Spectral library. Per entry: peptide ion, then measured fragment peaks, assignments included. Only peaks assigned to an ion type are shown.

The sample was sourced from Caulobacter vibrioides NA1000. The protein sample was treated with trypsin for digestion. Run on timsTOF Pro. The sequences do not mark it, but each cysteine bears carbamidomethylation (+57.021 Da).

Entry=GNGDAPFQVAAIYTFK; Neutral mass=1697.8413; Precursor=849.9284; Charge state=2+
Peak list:
327.089 (int. 103) b4-NH3 | 395.229 (int. 119) y3 | 397.145 (int. 184) b5-H2O | 398.130 (int. 433) b5-NH3 | 415.156 (int. 291) b5 |
558.291 (int. 444) y4 | 671.377 (int. 211) y5 | 678.370 (int. 140) y12^2 | 787.334 (int. 181) b8 | 813.453 (int. 438) y7 |
886.404 (int. 118) b9 | 912.509 (int. 217) y8 | 957.444 (int. 133) b10 | 1040.575 (int. 325) y9 | 1141.564 (int. 103) b12 |
1284.697 (int. 1000) y11 | 1355.734 (int. 434) y12 | 1698.856 (int. 974) precursor
Probability correct: 99%